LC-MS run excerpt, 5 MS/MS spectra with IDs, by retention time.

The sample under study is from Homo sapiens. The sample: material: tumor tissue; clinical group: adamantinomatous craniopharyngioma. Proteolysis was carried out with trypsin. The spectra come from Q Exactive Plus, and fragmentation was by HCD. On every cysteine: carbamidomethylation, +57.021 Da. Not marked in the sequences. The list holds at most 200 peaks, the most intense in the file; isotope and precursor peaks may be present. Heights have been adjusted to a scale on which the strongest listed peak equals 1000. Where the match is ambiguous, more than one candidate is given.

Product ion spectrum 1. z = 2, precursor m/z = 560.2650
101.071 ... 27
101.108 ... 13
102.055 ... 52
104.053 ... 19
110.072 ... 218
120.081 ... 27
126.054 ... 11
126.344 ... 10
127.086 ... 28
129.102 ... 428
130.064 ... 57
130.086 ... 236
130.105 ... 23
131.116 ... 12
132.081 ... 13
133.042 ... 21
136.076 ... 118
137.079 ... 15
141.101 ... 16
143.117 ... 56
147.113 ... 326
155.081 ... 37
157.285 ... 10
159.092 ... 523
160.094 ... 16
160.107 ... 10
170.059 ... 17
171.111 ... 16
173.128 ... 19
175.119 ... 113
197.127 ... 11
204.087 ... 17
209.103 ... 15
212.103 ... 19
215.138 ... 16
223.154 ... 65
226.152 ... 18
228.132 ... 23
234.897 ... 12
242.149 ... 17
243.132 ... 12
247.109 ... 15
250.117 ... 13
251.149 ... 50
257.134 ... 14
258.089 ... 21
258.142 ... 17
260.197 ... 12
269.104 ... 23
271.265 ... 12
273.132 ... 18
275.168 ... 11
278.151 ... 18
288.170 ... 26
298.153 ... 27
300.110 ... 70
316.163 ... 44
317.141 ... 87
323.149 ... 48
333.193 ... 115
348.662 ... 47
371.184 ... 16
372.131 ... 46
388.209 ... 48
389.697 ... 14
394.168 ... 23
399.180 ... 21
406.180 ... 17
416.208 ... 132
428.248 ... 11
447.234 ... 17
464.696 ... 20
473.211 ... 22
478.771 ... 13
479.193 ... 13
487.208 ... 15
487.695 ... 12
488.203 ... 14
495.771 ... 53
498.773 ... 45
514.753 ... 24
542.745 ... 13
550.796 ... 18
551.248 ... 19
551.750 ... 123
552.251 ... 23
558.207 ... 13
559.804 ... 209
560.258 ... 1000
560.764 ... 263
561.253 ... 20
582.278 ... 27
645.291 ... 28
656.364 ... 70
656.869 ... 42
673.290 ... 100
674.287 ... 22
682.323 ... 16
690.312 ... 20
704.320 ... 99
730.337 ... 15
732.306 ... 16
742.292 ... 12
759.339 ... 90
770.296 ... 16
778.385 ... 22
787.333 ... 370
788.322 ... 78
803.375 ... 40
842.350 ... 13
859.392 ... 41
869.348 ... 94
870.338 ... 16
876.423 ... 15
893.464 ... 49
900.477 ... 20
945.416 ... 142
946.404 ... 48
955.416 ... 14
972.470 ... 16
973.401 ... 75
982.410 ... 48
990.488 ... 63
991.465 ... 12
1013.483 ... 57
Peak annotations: 560.26 = prec^2; 159.09 = immonium W; 129.10 = y1-H2O; 787.33 = b6; 147.11 = y1; 560.76 = prec^2 iso1; 130.09 = y1-NH3; 945.42 = a7; 416.21 = b3; 551.75 = prec-NH3^2; 333.19 = y2; 673.29 = b5; 704.32 = y5; 759.34 = a6; 317.14 = b2; 973.40 = b7; 300.11 = b2-NH3; 388.21 = a3; 372.13 = internal PCN; 316.16 = y2-NH3; 803.38 = y6; 552.25 = prec-NH3^2 iso1; 394.17 = b6^2; 130.11 = y1-H2O iso1; 674.29 = b5 iso1; 133.04 = a1; 399.18 = b3-NH3; 258.09 = internal PC; 551.25 = prec-H2O^2; 447.23 = y3; 770.30 = b6-NH3; 160.09 = immonium W iso1; 487.21 = b7^2; 955.42 = b7-H2O; 257.13 = b4^2; 101.11 = immonium K; 197.13 = internal VP
Proposed peptides:
- CRVPCNWK (99%)
Protein: Midkine (MDK, P21741); Measured neutral mass: 1118.515 Da

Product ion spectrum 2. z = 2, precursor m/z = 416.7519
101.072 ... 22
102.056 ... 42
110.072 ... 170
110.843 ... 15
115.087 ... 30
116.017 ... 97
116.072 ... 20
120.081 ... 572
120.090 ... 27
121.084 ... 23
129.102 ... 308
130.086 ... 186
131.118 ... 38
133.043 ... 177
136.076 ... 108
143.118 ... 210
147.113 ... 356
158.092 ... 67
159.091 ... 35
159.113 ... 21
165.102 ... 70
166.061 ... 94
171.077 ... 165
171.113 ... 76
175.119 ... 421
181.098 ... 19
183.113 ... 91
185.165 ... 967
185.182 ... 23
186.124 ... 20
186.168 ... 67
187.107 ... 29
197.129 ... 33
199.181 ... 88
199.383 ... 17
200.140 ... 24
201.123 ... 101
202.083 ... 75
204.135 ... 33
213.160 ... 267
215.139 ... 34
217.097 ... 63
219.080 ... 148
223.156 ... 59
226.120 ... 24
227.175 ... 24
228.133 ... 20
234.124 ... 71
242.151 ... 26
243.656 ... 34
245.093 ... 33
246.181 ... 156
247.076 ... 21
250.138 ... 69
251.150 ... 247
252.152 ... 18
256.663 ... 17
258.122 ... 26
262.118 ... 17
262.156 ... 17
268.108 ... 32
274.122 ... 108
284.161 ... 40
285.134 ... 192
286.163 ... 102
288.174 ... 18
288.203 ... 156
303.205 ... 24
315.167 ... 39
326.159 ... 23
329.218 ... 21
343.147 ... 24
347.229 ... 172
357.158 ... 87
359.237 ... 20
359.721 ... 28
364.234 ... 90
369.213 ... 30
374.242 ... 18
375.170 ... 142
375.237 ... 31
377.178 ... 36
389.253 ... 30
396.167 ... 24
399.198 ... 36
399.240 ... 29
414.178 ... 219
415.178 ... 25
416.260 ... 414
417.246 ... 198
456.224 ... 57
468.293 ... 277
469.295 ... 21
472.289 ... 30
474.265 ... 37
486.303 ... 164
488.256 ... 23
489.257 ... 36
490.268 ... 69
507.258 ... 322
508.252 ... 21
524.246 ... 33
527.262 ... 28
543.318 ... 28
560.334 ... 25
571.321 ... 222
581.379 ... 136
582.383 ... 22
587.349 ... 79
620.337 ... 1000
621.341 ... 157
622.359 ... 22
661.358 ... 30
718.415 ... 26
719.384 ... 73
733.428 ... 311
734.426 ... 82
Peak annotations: 185.17 = a2; 147.11 = y1; 507.26 = y4; 733.43 = y6; 129.10 = y1-H2O; 213.16 = b2; 130.09 = y1-NH3; 133.04 = immonium C(cam); 347.23 = y3; 246.18 = y2; 375.17 = internal ICT; 357.16 = internal ICT-H2O; 734.43 = y6 iso1; 186.17 = a2 iso1; 488.26 = internal LICT; 329.22 = y3-H2O
Proposed peptides:
- VLICTVK (99%)
Protein: Protein O-linked-mannose beta-1,2-N-acetylglucosaminyltransferase 1 (POMGNT1, Q8WZA1); Measured neutral mass: 831.489 Da

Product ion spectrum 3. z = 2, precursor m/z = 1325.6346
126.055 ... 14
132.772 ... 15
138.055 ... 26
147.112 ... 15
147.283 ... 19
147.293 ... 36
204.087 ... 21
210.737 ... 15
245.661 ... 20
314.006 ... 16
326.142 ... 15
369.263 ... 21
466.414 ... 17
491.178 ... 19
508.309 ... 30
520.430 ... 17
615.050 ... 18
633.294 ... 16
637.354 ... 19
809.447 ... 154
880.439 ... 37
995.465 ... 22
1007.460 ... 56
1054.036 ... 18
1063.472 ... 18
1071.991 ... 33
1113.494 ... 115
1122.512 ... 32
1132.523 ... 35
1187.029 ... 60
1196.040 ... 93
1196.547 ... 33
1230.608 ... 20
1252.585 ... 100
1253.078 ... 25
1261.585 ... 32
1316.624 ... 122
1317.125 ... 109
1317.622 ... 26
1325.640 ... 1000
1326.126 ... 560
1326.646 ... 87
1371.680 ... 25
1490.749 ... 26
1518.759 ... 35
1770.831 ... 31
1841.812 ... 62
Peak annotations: 1325.64 = prec^2; 809.45 = b7; 1316.62 = prec-H2O^2; 1113.49 = b19-H2O^2; 1317.13 = prec-H2O^2 iso1; 1252.59 = b21^2; 1196.04 = b20^2; 1841.81 = y15; 1187.03 = b20-H2O^2; 1007.46 = b17^2; 880.44 = y7; 1518.76 = b13; 1132.52 = y9; 1071.99 = b18^2; 1196.55 = b20^2 iso1; 1122.51 = b19^2; 1261.59 = y10-H2O; 1770.83 = b15; 508.31 = y4; 1490.75 = a13; 1317.62 = prec-H2O^2 iso2; 1253.08 = b21^2 iso1; 1371.68 = b12; 995.47 = y8; 369.26 = b3; 637.35 = y5; 1063.47 = b18-NH3^2; 147.11 = y1
Proposed peptides:
- LVRPEVDVMCTAFHDNEETFLK (99%)
Protein: Albumin (ALB, P02768); Measured neutral mass: 2649.255 Da

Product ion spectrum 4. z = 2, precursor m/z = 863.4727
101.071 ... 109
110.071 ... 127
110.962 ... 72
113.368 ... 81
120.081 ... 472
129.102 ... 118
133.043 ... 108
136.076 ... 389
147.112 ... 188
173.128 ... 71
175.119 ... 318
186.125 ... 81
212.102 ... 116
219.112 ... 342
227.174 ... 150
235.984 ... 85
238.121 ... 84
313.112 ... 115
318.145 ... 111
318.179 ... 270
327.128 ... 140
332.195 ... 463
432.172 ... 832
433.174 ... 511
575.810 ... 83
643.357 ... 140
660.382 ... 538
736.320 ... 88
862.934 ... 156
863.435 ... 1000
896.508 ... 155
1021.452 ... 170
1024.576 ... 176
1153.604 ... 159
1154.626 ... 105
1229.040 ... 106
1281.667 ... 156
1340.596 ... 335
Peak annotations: 660.38 = y5; 120.08 = immonium F; 332.20 = b3; 219.11 = b2; 175.12 = y1; 1024.58 = y9; 1153.60 = y10; 1281.67 = y11; 896.51 = y7; 227.17 = internal LL; 643.36 = y5-NH3; 110.07 = immonium H; 101.07 = immonium Q
Proposed peptides:
- FALLQEGAHVPLQFR (99%)
Protein: Immunoglobulin superfamily member 1 (IGSF1, Q8N6C5); Measured neutral mass: 1724.931 Da

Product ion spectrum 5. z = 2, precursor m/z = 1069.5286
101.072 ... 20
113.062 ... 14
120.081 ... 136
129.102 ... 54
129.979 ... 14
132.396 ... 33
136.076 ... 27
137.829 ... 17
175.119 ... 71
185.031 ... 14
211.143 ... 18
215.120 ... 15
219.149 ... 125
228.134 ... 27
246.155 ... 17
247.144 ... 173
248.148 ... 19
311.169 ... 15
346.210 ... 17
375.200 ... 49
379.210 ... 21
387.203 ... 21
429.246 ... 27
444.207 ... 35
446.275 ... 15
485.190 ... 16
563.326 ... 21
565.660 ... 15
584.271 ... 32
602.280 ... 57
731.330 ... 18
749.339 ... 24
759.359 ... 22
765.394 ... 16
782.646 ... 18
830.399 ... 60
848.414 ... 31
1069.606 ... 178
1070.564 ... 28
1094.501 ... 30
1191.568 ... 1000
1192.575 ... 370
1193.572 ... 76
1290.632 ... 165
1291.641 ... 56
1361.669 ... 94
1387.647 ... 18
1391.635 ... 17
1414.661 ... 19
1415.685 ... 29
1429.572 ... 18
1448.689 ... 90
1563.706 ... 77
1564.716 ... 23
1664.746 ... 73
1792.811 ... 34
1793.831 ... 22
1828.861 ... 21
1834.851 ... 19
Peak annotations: 1191.57 = y10; 1192.58 = y10 iso1; 247.14 = b2; 1290.63 = y11; 120.08 = immonium F; 219.15 = a2; 1361.67 = y12; 1448.69 = y13; 1563.71 = y14; 1193.57 = y10 iso2; 1664.75 = y15; 175.12 = y1; 830.40 = b9-H2O; 1291.64 = y11 iso1; 375.20 = internal FVGA; 1792.81 = y17; 848.41 = b9; 1094.50 = y9; 228.13 = internal VGA; 1564.72 = y14 iso1; 759.36 = b8-H2O; 248.15 = b2 iso1; 346.21 = b3; 246.16 = y2
Proposed peptides:
- VFVGATDSAVPCAMMLELAR (99%)
Protein: Glutaminyl-peptide cyclotransferase (QPCT, Q16769); Measured neutral mass: 2137.043 Da